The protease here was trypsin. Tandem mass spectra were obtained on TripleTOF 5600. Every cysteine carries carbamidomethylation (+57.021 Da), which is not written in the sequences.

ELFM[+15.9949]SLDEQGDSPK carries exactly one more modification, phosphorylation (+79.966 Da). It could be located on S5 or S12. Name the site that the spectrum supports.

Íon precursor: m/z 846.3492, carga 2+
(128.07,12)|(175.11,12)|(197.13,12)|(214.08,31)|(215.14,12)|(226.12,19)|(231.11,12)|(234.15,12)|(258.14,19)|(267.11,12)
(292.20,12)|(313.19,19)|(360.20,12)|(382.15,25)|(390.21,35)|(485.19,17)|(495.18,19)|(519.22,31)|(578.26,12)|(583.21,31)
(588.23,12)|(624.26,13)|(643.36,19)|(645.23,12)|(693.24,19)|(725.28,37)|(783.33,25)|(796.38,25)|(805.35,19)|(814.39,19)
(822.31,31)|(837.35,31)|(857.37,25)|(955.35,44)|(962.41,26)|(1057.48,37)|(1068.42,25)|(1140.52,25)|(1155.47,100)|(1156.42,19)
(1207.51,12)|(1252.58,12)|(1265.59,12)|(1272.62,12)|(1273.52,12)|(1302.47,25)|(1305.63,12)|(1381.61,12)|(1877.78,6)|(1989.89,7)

Position of the modification: S12. Written out: ELFM[+15.9949]SLDEQGDS[+79.9663]PK. A modification at S12 accounts for y5 at 583.21, y8 at 955.35 and y9 at 1068.42, whereas one at S5 does not.

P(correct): 99%
Assigned peaks: 215.14 (a2); 313.19 (y3-H3PO4); 382.15 (internal-FM[+15.9949]S); 390.21 (b3); 583.21 (y5); 624.26 (b5); 725.28 (y12(2+)); 822.31 (y7-H2O); 837.35 (prec-H2O(2+)); 857.37 (y8-H3PO4); 955.35 (y8); 1057.48 (y10-H3PO4); 1068.42 (y9); 1155.47 (y10); 1302.47 (y11)